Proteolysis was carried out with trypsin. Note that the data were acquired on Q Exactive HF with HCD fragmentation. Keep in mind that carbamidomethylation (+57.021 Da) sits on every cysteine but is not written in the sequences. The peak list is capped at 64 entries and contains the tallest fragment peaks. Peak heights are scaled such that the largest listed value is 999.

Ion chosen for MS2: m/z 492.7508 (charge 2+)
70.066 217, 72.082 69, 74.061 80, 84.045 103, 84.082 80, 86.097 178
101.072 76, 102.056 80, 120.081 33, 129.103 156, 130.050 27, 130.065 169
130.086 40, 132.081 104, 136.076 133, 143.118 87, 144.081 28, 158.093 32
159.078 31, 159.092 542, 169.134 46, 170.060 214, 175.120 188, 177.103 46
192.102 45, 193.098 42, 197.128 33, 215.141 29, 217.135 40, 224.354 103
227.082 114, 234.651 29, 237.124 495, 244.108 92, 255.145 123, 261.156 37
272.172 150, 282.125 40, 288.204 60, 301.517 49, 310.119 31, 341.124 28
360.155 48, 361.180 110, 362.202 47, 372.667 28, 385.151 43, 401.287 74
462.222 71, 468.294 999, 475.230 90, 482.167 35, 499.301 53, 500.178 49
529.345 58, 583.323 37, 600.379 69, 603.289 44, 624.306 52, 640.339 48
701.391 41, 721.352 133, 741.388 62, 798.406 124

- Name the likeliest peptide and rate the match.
  1. WGTGDPVPR	very strong, 99%

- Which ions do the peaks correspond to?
  y_1+ (175.120), y_2+ (272.172), y_4+ (468.294), y_4++ (234.651), y_5+ (583.323), y_6+ (640.339), y_7+ (741.388), y_8+ (798.406), b_2+ (244.108), y_1-NH3+ (158.093), y_2-NH3+ (255.145), internal GT (159.078), internal PV-CO (169.134), internal PV (197.128), P immonium (70.066), V immonium (72.082), T immonium (74.061), W immonium (159.092)

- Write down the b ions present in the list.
  b2.